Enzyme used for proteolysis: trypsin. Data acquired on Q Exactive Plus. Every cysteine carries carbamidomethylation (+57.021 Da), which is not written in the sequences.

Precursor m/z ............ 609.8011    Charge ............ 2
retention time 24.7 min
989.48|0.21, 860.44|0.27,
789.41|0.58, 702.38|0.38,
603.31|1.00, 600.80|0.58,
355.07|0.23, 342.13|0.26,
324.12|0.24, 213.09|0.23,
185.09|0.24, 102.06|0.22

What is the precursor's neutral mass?
It comes to 1217.588 Da, via (m/z − 1.00728) × 2.

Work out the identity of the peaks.
603.31: y5+, 702.38: y6+, 789.41: y7+, 860.44: y8+, 989.48: y9+, 213.09: b2-NH3+, 342.13: b3-NH3+, 600.80: p-H2O++, 102.06: imm E

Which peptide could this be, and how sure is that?
QTEASVAQQEK (prob. 0.99)

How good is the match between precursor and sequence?
The calculated m/z is 609.8017, so the error is -0.9 ppm.

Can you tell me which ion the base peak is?
Identity of m/z 603.31: y5+ - the last 5 residues (AQQEK), charge 1+.

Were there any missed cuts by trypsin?
None present.